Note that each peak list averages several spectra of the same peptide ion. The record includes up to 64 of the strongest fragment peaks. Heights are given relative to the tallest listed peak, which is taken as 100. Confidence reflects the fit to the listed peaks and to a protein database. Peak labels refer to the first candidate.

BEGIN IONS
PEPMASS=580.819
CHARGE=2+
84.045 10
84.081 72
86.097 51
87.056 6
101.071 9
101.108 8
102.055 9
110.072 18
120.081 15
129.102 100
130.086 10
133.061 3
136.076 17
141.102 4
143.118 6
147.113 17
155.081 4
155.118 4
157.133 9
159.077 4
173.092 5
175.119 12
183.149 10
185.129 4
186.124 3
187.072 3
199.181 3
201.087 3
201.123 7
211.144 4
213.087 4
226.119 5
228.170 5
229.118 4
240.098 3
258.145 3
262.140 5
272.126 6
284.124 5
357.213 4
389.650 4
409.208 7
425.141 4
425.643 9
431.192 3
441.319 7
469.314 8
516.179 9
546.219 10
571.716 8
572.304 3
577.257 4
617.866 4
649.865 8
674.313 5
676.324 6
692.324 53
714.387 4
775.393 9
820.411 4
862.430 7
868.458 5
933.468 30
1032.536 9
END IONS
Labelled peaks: 147.11: y1, 262.14: y2, 409.21: y3, 692.32: y6, 862.43: y8, 933.47: y9, 1032.54: y10, 228.17: b2, 469.31: b5, 129.10: y1-H2O, 130.09: y1-NH3, 577.26: y5-H2O, 674.31: y6-H2O, 211.14: b2-NH3, 101.11: a1, 441.32: a5, 572.30: prec-NH3(2+), 284.12: internal-PGE, 431.19: internal-PGEF, 546.22: internal-PGEFD, 84.05: immonium E-H2O, 84.08: immonium K-NH3, 86.10: immonium L/I, 102.06: immonium E, 120.08: immonium F
Peptide: KVAGIPGEFDK (confident, 99%)
Mods: none | Molecular formula: C53H85N13O16 | Theoretical neutral mass: 1159.6237 Da | Protein's organism: Escherichia coli | Stretches of unproven order: G4-I5, P6-E8

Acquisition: The analysed material came from Escherichia coli. Acquired with HCD fragmentation.